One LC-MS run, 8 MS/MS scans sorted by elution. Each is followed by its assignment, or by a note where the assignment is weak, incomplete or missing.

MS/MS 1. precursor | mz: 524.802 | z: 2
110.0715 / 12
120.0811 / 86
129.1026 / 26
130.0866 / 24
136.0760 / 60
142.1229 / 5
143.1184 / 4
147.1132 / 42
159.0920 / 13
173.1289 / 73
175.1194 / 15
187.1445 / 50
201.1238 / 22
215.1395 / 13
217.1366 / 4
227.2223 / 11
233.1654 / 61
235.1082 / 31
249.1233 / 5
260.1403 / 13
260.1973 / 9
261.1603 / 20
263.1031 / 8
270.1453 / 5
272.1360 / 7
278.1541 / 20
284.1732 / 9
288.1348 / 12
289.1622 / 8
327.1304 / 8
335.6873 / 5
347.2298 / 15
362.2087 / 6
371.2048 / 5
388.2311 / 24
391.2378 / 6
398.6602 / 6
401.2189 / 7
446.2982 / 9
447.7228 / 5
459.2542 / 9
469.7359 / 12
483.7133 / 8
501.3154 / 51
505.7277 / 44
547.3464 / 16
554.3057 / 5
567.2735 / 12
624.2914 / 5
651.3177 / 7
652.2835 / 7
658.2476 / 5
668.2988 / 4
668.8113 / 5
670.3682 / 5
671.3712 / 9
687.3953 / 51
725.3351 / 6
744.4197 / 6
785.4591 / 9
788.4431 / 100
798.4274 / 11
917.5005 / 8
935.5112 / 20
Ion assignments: 175.1194: y1 +R; 289.1622: y2 +N; 388.2311: y3 +V; 501.3154: y4 +L; 687.3953: y5 +W; 788.4431: y6 +T; 935.5112: y7 +F; 261.1603: b2 +LF; 362.2087: b3 +T; 272.1360: y2-NH3; 371.2048: y3-NH3; 670.3682: y5-NH3; 335.6873: y5-NH3 2+; 917.5005: y7-H2O; 459.2542: y7-H2O 2+; 233.1654: a2; 249.1233: internal FT; 260.1403: internal TW-CO; 288.1348: internal TW; 401.2189: internal TWL; 120.0811: imm(F); 159.0920: imm(W)
Best candidate: LFTWLVNR - confident, 99%
Modifications: none | Molecular formula: C51H77N13O11 | Share of listed intensity explained: 45% | Source protein: Unconventional myosin-Ib (myo1b, A0A8M1RIU5) | Protein positions: 357-364 | Species: Danio rerio | Neutral mass: 1047.589 Da

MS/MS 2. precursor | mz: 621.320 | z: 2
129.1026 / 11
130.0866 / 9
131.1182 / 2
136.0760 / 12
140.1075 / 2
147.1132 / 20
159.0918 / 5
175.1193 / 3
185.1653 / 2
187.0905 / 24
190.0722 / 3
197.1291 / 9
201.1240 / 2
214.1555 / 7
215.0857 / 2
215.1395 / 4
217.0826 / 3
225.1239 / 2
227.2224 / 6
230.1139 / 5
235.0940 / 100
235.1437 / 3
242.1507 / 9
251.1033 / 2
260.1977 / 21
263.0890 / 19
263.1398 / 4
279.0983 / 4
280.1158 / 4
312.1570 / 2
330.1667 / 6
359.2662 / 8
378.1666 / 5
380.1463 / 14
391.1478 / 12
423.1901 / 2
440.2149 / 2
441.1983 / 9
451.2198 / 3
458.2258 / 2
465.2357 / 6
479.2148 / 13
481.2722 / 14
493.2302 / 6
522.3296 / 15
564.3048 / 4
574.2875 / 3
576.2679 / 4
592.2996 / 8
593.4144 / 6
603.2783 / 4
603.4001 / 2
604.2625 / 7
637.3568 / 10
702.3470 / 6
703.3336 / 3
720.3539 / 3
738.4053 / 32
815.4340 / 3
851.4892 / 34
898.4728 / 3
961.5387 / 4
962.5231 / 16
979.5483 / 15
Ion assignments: 147.1132: y1 +K; 260.1977: y2 +I; 359.2662: y3 +V; 522.3296: y4 +Y; 637.3568: y5 +D; 738.4053: y6 +T; 851.4892: y7 +L; 979.5483: y8 +Q; 263.0890: b2 +C[+45.9877]L; 391.1478: b3 +Q; 129.1026: y1-H2O; 130.0866: y1-NH3; 961.5387: y8-H2O; 962.5231: y8-NH3; 481.2722: y8-H2O 2+; 235.0940: a2; 197.1291: internal LT-H2O; 214.1555: internal LQ-CO; 215.1395: internal LT; 217.0826: internal TD; 235.1437: internal YV-CO; 242.1507: internal LQ; 251.1033: internal DY-CO; 263.1398: internal YV; 279.0983: internal DY; 312.1570: internal LTD-H2O; 330.1667: internal LTD; 378.1666: internal DYV; 380.1463: internal TDY; 458.2258: internal QLTD; 479.2148: internal TDYV; 493.2302: internal LTDY; 136.0760: imm(Y)
Best candidate: C[+45.9877]LQLTDYVIK - probable, 90%
Source protein: Large ribosomal subunit protein eL14 (rpl14, Q6DRN7) | Protein positions: 54-63 | Species: Danio rerio | Neutral mass: 1240.625 Da

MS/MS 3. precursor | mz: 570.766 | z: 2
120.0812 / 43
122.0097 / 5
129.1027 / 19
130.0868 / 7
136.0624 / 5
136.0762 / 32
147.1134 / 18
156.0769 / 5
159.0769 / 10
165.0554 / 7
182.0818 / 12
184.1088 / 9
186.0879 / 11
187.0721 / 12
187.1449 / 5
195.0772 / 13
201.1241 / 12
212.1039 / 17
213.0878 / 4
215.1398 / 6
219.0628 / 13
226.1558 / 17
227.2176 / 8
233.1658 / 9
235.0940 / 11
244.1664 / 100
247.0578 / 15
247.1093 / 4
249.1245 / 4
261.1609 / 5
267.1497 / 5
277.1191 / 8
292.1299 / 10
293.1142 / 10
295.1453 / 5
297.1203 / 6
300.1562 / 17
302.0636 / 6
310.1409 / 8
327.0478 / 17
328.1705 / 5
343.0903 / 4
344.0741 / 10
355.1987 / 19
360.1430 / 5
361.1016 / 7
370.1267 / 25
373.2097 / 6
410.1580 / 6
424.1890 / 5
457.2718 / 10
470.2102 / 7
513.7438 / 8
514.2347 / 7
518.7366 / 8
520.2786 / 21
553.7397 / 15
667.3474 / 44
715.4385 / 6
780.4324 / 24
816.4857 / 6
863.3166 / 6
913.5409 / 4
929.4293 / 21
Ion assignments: 147.1134: y1 +K; 244.1664: y2 +P; 373.2097: y3 +E; 520.2786: y4 +F; 667.3474: y5 +F; 780.4324: y6 +I; 929.4293: y7 +C[+45.9877]; 513.7438: y8 2+ +P; 212.1039: b2 +NP; 361.1016: b3 +C[+45.9877]; 129.1027: y1-H2O; 130.0868: y1-NH3; 226.1558: y2-H2O; 355.1987: y3-H2O; 195.0772: b2-NH3; 343.0903: b3-H2O; 344.0741: b3-NH3; 184.1088: a2; 219.0628: internal PC[+45.9877]-CO; 233.1658: internal IF-CO; 247.0578: internal PC[+45.9877]; 249.1245: internal FE-CO; 261.1609: internal IF; 267.1497: internal FF-CO; 277.1191: internal FE; 295.1453: internal FF; 360.1430: internal PC[+45.9877]I; 410.1580: internal C[+45.9877]IF; 424.1890: internal FFE; 120.0812: imm(F)
Best candidate: NPC[+45.9877]IFFEPK - probable, 90%
Source protein: 2-oxoisovalerate dehydrogenase subunit beta, mitochondrial (bckdhb, A1L2C0) | Protein positions: 232-240 | Species: Danio rerio | Neutral mass: 1139.517 Da

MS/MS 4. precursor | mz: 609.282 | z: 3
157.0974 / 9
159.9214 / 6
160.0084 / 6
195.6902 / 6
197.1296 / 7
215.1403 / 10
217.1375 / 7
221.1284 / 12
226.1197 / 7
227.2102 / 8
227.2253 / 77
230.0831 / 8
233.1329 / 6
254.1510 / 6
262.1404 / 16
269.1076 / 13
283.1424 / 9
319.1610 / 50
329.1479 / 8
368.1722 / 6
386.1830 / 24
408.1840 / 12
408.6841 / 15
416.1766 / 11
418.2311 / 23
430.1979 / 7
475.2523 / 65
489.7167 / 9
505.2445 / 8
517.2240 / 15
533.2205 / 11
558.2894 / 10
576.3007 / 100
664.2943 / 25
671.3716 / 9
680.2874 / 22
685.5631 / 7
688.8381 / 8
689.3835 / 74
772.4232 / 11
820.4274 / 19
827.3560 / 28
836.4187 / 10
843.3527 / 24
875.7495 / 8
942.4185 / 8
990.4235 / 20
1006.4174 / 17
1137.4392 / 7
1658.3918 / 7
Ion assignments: 262.1404: y2 +DK; 319.1610: y3 +G; 418.2311: y4 +V; 475.2523: y5 +G; 576.3007: y6 +T; 689.3835: y7 +L; 820.4274: y8 +M; 386.1830: b3 +TFH; 533.2205: b4 +M[Oxidation]; 680.2874: b5 +F; 843.3527: b6 +Y; 1006.4174: b7 +Y; 558.2894: y6-H2O; 671.3716: y7-H2O; 368.1722: b3-H2O; 942.4185: b7-CH4SO; 221.1284: a2; 157.0974: internal GV; 197.1296: internal LT-H2O; 215.1403: internal LT; 329.1479: internal GVGD
Best candidate: TFHM[Oxidation]FYYMLTGVGDK - possible, 60% / TFHMFYYM[Oxidation]LTGVGDK - possible, 40%
The site of the modification is ambiguous.
Source protein: Myosin-9 isoform X1 (myh9b, A0AC58J082) | Protein positions: 278-292 | Species: Danio rerio | Neutral mass: 1824.824 Da

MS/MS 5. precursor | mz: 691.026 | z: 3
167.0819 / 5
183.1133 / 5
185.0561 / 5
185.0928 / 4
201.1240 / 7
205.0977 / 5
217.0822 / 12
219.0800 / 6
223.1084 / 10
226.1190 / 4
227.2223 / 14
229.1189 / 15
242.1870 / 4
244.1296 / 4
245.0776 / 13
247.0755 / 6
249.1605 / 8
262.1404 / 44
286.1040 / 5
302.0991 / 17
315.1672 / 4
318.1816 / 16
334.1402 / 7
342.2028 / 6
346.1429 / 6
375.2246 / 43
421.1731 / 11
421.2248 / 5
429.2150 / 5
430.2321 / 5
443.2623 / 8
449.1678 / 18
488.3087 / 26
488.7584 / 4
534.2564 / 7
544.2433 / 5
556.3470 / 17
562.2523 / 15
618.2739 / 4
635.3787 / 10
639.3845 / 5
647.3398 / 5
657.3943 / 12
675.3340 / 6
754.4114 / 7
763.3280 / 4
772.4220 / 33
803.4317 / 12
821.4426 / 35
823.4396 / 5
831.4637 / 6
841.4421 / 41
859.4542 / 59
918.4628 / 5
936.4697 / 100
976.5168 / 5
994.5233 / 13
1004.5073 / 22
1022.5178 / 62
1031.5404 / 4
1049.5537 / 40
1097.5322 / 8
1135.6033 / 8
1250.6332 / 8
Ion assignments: 262.1404: y2 +DK; 375.2246: y3 +L; 488.3087: y4 +L; 635.3787: y5 +F; 821.4426: y7 +EG; 936.4697: y8 +D; 1049.5537: y9 +L; 242.1870: b2 +KL; 443.2623: b5 +GGS; 556.3470: b6 +L; 657.3943: b7 +T; 772.4220: b8 +D; 859.4542: b9 +S; 430.2321: b9 2+; 1022.5178: b10 +Y; 1135.6033: b11 +L; 1250.6332: b12 +D; 244.1296: y2-H2O; 803.4317: y7-H2O; 918.4628: y8-H2O; 1031.5404: y9-H2O; 639.3845: b7-H2O; 754.4114: b8-H2O; 841.4421: b9-H2O; 421.2248: b9-H2O 2+; 1004.5073: b10-H2O; 831.4637: a9; 994.5233: a10; 183.1133: internal SL-H2O; 201.1240: internal SL; 205.0977: internal GF; 217.0822: internal TD; 229.1189: internal LD; 245.0776: internal DE; 302.0991: internal DEG; 315.1672: internal LGGS; 318.1816: internal GFL; 334.1402: internal EGF; 342.2028: internal LLD; 449.1678: internal DEGF
Best candidate: KLGGSLTDSYLDEGFLLDK - confident, 99%
Modifications: none | Molecular formula: C93H147N21O32 | Share of listed intensity explained: 83% | Source protein: T-complex protein 1 subunit beta (cct2, Q6PBW6) | Protein positions: 204-222 | Species: Danio rerio | Neutral mass: 2070.056 Da

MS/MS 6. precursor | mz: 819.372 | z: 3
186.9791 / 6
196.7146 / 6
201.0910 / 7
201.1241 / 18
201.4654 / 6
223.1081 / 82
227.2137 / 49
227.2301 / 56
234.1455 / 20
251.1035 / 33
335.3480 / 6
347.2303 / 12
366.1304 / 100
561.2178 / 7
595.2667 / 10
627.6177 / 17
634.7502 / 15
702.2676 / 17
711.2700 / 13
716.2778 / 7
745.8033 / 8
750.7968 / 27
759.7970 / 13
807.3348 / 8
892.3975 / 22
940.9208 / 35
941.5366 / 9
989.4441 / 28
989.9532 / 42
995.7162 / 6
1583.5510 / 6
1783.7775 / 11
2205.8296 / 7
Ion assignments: 234.1455: y2 +SK; 347.2303: y3 +I; 1783.7775: y15; 892.3975: y15 2+; 940.9208: y16 2+ +P; 989.4441: y17 2+ +P; 251.1035: b2 +SY; 366.1304: b3 +D; 223.1081: a2; 201.1241: internal SI; 989.9532: y17 2+ isotope
Best candidate: SYDIPPPSMDEDHDFYSIISK - probable, 90%
Modifications: none | Molecular formula: C110H158N24O38S | Share of listed intensity explained: 57% | Source protein: Phosphoglycerate mutase (pgam1a, Q7SZR4) | Protein positions: 118-138 | Species: Danio rerio | Neutral mass: 2455.094 Da

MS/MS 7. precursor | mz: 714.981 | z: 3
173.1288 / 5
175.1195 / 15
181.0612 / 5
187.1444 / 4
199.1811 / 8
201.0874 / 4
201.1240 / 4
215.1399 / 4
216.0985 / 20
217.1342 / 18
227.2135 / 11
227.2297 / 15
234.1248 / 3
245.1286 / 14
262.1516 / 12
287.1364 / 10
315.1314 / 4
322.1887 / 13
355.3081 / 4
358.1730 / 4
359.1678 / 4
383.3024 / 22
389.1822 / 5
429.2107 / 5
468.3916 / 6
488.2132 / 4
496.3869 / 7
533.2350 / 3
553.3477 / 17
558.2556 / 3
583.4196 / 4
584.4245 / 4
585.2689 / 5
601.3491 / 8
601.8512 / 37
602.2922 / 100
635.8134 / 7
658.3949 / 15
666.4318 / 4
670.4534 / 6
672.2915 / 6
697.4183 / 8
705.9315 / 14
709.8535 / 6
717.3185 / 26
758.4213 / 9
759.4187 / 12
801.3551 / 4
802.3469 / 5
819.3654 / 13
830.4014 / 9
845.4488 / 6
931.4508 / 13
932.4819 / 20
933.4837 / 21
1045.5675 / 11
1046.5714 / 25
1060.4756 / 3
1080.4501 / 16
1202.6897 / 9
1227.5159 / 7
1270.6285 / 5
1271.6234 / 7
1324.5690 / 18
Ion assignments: 175.1195: y1 +R; 262.1516: y2 +S; 602.2922: y5 +PNE; 717.3185: y6 +D; 830.4014: y7 +I; 931.4508: y8 +T; 1080.4501: y9 +C[+45.9877]; 1227.5159: y10 +F; 1324.5690: y11 +P; 216.0985: b2 +SQ; 287.1364: b3 +A; 358.1730: b4 +A; 429.2107: b5 +A; 558.2556: b6 +E; 672.2915: b7 +N; 819.3654: b8 +F; 245.1286: y2-NH3; 488.2132: y4-NH3; 585.2689: y5-NH3; 801.3551: b8-H2O; 802.3469: b8-NH3; 187.1444: internal TI-CO; 201.0874: internal AE; 215.1399: internal TI; 315.1314: internal AEN
Best candidate: SQAAAENFPFC[+45.9877]TIDPNESR - probable, 90%
Source protein: Obg-like ATPase 1 (ola1, Q7ZU42) | Protein positions: 45-63 | Species: Danio rerio | Neutral mass: 2141.921 Da

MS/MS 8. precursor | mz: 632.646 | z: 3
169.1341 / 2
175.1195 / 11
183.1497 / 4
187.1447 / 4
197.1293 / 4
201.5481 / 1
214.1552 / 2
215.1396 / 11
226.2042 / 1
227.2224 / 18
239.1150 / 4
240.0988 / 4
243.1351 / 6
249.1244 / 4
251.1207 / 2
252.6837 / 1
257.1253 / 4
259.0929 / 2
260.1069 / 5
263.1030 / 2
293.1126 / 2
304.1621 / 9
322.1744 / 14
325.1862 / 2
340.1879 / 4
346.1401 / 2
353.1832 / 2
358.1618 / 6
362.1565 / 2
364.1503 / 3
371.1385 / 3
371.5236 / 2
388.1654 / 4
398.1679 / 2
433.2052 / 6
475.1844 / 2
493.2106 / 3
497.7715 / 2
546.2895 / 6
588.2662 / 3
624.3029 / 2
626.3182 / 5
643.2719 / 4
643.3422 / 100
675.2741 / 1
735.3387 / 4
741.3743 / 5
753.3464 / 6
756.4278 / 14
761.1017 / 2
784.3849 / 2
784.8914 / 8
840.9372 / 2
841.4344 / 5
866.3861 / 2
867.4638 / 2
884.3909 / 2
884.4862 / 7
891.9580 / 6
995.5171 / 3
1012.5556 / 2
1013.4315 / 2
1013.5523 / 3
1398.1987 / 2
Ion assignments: 175.1195: y1 +R; 304.1621: y2 +E; 433.2052: y3 +E; 546.2895: y4 +L; 643.3422: y5 +P; 322.1744: y5 2+; 756.4278: y6 +I; 884.4862: y7 +Q; 243.1351: b2 +LE; 358.1618: b3 +D; 753.3464: b6 +FTF; 884.3909: b7 +M; 626.3182: y5-NH3; 867.4638: y7-NH3; 995.5171: y8-NH3; 497.7715: y8-H2O 2+; 588.2662: b5-H2O; 735.3387: b6-H2O; 215.1396: a2; 249.1244: internal FT; 257.1253: internal QQ; 259.0929: internal EE; 260.1069: internal MQ; 263.1030: internal DF; 340.1879: internal PLE; 346.1401: internal DFT-H2O; 364.1503: internal DFT; 388.1654: internal MQQ
Best candidate: LEDFTFMQQIPLEER - confident, 99%
Modifications: none | Molecular formula: C85H130N20O27S | Share of listed intensity explained: 68% | Source protein: Heterogeneous nuclear ribonucleoprotein U (hnrnpub, Q5RHQ7) | Protein positions: 387-401 | Species: Danio rerio | Neutral mass: 1894.916 Da

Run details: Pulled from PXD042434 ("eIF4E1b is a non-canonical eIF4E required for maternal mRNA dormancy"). Sample species: Danio rerio. Digestion of the proteins employed trypsin. MS/MS fragmentation: HCD.